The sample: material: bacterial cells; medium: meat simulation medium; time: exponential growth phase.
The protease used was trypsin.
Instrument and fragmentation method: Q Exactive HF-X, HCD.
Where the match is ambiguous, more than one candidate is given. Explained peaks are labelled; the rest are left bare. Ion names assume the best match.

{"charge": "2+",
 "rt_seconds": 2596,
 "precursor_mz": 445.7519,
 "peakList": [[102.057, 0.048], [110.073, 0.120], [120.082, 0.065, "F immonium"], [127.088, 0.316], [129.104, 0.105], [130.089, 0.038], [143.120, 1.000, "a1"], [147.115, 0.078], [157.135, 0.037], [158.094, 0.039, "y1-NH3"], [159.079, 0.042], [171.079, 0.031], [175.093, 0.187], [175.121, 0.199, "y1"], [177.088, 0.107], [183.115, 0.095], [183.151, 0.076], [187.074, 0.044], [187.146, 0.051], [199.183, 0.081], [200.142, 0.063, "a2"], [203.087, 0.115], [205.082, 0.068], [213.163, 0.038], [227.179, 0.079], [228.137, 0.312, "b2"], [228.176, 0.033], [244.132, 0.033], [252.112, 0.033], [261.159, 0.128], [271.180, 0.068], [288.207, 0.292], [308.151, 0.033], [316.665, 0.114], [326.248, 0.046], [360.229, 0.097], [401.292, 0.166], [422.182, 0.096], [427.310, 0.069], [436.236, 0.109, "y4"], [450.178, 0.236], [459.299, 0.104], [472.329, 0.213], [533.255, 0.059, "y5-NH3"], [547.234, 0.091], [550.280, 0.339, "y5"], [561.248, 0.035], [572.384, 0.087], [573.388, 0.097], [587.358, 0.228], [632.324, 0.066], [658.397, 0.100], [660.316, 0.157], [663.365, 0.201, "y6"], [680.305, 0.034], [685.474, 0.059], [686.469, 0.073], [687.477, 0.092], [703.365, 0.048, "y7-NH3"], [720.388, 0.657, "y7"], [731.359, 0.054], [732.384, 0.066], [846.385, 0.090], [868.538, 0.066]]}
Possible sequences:
1. (cam)-IGINGFGR: 0.85
2. another sequence or form: 0.15
Precursor mass error: +13.7 ppm
Intensity explained: 39%
Cleavages seen: 5 of 7
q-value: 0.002
Order not fixed by the main ion series: G5-G7